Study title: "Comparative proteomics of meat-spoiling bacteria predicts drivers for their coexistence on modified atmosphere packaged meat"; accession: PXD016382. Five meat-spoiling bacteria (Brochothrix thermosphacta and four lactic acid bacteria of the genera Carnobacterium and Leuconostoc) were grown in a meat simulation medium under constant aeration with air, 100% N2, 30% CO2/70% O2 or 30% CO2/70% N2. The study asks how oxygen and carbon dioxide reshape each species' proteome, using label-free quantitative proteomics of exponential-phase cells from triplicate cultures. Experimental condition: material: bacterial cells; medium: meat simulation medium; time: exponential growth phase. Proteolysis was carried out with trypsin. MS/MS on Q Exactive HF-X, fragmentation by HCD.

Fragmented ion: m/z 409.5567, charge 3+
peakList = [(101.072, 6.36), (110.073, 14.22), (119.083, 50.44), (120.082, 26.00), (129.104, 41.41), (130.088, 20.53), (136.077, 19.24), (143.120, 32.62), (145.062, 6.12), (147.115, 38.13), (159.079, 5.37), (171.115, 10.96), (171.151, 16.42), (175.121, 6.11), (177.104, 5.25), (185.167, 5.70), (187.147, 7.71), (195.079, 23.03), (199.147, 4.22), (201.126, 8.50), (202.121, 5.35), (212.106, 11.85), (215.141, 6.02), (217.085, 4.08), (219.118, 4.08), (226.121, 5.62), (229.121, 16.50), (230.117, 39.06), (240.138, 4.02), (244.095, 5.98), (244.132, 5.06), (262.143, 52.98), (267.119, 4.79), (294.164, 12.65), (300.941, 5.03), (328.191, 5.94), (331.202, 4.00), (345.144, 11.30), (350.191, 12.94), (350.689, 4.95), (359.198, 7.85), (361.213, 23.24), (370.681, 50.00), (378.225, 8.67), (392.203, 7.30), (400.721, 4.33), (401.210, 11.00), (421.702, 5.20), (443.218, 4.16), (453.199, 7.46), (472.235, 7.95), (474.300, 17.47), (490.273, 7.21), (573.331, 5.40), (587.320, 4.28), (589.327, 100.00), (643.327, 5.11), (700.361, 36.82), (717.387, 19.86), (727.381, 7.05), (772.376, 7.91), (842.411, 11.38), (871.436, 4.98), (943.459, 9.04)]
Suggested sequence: AVITDDQTHVK (probable)
Molecular formula: C52H87N15O19; Share of listed intensity explained: 21%; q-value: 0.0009; Source protein: Aldehyde-alcohol dehydrogenase (adhE, A0AB35G039); Neutral mass: 1225.648 Da; Termini: one end was not made by the enzyme; Stretches of unproven order: A1-V2, D6-V10
Peak labels:
Q immonium 101.07
H immonium 110.07
y1-H2O 129.10
y1-NH3 130.09
a2 143.12
y1 147.12
b2 171.12
y8++ 472.24
y6 727.38
y7 842.41
y8 943.46